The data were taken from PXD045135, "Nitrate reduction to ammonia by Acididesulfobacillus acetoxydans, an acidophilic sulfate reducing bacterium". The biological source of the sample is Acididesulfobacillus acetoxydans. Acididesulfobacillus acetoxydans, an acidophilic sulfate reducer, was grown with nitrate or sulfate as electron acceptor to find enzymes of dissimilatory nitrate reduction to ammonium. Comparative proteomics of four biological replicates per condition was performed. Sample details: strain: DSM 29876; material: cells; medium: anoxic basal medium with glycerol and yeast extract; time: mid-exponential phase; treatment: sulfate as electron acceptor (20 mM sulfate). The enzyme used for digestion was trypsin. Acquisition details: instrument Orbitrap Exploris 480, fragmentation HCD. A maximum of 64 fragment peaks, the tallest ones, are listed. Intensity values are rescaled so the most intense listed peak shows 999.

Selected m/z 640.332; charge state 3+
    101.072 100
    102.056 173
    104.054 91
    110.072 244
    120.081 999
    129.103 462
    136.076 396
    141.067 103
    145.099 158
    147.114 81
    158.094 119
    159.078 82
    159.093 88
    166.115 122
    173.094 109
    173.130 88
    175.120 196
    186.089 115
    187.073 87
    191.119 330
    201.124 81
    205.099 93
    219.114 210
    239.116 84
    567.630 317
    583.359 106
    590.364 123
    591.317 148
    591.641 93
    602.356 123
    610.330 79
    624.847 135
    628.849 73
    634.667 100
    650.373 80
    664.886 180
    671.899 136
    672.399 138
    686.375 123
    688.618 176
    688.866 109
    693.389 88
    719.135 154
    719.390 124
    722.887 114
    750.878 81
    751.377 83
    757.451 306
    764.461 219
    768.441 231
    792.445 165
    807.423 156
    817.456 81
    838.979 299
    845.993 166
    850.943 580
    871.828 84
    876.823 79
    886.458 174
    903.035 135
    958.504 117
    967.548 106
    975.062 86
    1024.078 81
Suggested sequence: FASGGNHAFLQLMVDRR
How sure: fairly confident
Elemental formula: C84H131N27O23S
Calculated monoisotopic mass: 1917.9632 Da
Cleavages seen: 7 of 16
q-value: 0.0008
Organism: Acididesulfobacillus acetoxydans
Measured neutral mass: 1917.974 Da
Stretches of unproven order: G4-N6, A8-D15
Ion assignments: 101.072 is Q immonium | 104.054 is M immonium | 110.072 is H immonium | 120.081 is F immonium | 158.094 is y1-NH3 | 166.115 is y2++ | 175.120 is y1 | 191.119 is a2 | 219.114 is b2 | 567.630 is y15+++ | 624.847 is y10++ | 634.667 is parent-NH3+++ | 693.389 is y11++ | 807.423 is y14++ | 850.943 is y15++ | 886.458 is y16++